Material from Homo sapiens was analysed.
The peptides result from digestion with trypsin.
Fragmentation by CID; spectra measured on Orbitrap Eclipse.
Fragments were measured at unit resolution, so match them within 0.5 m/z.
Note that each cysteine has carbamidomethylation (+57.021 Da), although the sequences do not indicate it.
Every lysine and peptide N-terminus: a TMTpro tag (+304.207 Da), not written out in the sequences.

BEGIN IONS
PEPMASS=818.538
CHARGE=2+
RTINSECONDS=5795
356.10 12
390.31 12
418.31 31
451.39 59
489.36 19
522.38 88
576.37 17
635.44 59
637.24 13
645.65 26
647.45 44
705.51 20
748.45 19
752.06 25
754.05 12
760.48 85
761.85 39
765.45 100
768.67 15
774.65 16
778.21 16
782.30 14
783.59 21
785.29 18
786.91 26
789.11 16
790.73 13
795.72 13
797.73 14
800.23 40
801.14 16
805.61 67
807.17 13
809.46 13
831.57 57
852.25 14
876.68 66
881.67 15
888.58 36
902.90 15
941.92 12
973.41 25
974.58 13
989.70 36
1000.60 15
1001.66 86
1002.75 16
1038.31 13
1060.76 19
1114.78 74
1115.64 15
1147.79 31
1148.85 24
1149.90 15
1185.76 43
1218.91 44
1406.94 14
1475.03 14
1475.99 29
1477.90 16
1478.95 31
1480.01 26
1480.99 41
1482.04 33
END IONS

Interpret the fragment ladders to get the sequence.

The neutral mass of the precursor (m/z 818.538, 2+) is 1635.061 Da.

y series, C-terminal residue first, counted from water plus a proton (19.018):
y1 451.39: +432.37 = K(+304.21)
y2 522.38: +70.99 = A
y3 635.44: +113.06 = L/I
y4 748.45: +113.01 = L/I
y5 805.61: +57.16 = G
y6 876.68: +71.07 = A
y7 989.70: +113.02 = L/I
y8 1060.76: +71.06 = A
y9 1147.79: +87.03 = S
y10 1218.91: +71.12 = A
End of the y ladder to MH+: 417.16 = L/I with the terminal +304.21

b ladder from the N-terminus, baseline proton = 1.007:
b1 418.31: +417.30 = L/I with the terminal +304.21
b2 489.36: +71.05 = A
b3 576.37: +87.01 = S
b4 647.45: +71.08 = A
b5 760.48: +113.03 = L/I
b6 831.57: +71.09 = A
b7 888.58: +57.01 = G
b8 1001.66: +113.08 = L/I
b9 1114.78: +113.12 = L/I
b10 1185.76: +70.98 = A
Last b ion to whole peptide (MH+, less water): 432.30 = K(+304.21)

The peptide that matches is LASALAGLIAK, with a calculated mass of 1635.058 Da. The mass differences alone cannot distinguish L from I.

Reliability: 99%
Peaks accounted for: 451.39 [y1], 522.38 [y2], 635.44 [y3], 748.45 [y4], 805.61 [y5], 876.68 [y6], 989.70 [y7], 1060.76 [y8], 1147.79 [y9], 1218.91 [y10], 418.31 [b1], 489.36 [b2], 576.37 [b3], 647.45 [b4], 760.48 [b5], 831.57 [b6], 888.58 [b7], 1001.66 [b8], 1114.78 [b9], 1185.76 [b10], 390.31 [a1], 809.46 [p-H2O 2+], 1002.75 [b8 isotope], 1115.64 [b9 isotope], 1148.85 [y9 isotope]